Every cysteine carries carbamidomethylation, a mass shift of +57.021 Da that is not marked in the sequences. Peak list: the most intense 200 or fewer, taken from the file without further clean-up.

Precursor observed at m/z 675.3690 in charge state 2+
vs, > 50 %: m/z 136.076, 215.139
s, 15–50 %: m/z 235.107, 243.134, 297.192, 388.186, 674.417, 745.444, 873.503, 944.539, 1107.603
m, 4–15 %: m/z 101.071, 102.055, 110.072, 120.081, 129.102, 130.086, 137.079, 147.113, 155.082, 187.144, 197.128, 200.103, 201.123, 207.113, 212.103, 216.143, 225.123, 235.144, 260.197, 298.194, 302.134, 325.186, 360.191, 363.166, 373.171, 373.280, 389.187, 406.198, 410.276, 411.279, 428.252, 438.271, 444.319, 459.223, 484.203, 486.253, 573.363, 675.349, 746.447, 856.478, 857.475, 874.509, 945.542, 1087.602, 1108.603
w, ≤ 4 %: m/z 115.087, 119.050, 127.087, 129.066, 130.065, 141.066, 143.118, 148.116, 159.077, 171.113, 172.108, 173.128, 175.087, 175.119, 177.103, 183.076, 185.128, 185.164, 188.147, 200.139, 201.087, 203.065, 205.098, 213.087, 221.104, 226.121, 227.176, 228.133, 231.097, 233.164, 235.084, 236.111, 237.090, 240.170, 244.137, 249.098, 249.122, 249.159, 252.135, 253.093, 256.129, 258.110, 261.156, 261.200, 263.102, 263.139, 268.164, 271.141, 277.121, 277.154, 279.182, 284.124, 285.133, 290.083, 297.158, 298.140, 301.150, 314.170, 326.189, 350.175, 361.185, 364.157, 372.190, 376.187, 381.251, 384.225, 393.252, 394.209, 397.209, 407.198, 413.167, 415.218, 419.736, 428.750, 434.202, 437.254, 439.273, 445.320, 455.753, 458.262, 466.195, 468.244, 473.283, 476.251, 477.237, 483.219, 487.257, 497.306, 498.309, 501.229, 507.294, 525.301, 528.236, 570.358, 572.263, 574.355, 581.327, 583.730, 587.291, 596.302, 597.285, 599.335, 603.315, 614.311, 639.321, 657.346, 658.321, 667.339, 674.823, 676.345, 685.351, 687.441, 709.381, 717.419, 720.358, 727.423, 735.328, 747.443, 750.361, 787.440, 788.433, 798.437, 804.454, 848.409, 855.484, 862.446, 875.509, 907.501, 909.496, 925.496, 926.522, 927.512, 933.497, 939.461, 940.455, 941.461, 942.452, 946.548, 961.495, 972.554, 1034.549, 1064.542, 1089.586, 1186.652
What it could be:
1) ELYAQATEALLK, 99%
Mods: none | Molecular formula: C61H100N14O20 | Calculated mass: 1348.7238 Da | Mass error: -0.3 ppm | Intensity explained: 64% | From protein: Nondiscriminating glutamyl-tRNA synthetase EARS2, mitochondrial (EARS2, Q5JPH6) | Species: Homo sapiens
What each peak is:
m/z 101.071: imm(Q)
m/z 102.055: a1
m/z 129.102: y1-H2O
m/z 130.086: y1-NH3
m/z 136.076: imm(Y)
m/z 137.079: imm(Y) iso1
m/z 147.113: y1
m/z 148.116: y1 iso1
m/z 172.108: internal AQ-CO
m/z 183.076: internal EA-H2O
m/z 185.128: internal AL
m/z 200.103: internal AQ
m/z 201.087: internal EA
m/z 207.113: internal YA-CO
m/z 213.087: internal TE-H2O
m/z 215.139: a2
m/z 216.143: a2 iso1
m/z 225.123: b2-H2O
m/z 227.176: internal LL
m/z 231.097: internal TE
m/z 235.107: internal YA
m/z 236.111: internal YA iso1
m/z 243.134: b2
m/z 244.137: b2 iso1
m/z 249.159: internal LY-CO
m/z 260.197: y2
m/z 261.200: y2 iso1
m/z 271.141: internal AQA
m/z 277.154: internal LY
m/z 284.124: internal ATE-H2O
m/z 301.150: internal QAT
m/z 302.134: internal ATE
m/z 314.170: internal EAL
m/z 363.166: internal YAQ
m/z 372.190: internal AQAT
m/z 373.171: internal ATEA
m/z 373.280: y3
m/z 388.186: b3-H2O
m/z 389.187: b3-H2O iso1
m/z 406.198: b3
m/z 407.198: b3 iso1
m/z 415.218: internal TEAL
m/z 428.252: y8-H2O 2+
m/z 428.750: y8-H2O 2+ iso1
m/z 434.202: internal YAQA
m/z 437.254: y8 2+
m/z 444.319: y4
m/z 445.320: y4 iso1
m/z 459.223: b4-H2O
m/z 476.251: internal LYAQ
m/z 477.237: b4
m/z 573.363: y5
m/z 658.321: b6-H2O
m/z 745.444: y7
m/z 746.447: y7 iso1
m/z 855.484: y8-H2O
m/z 856.478: y8-NH3
m/z 857.475: y8-NH3 iso1
m/z 873.503: y8
m/z 874.509: y8 iso1
m/z 875.509: y8 iso2
m/z 926.522: y9-H2O
m/z 927.512: y9-NH3
m/z 944.539: y9
m/z 945.542: y9 iso1
m/z 946.548: y9 iso2
m/z 1089.586: y10-H2O
m/z 1107.603: y10
m/z 1108.603: y10 iso1

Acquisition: Sample organism: Homo sapiens. Sample details: run type: fraction series; strain: Hep3B; material: cells; health: hepatocellular carcinoma; method: Q Exactive, data-dependent LC-MS/MS; fraction: fraction 5. Fragmented using HCD.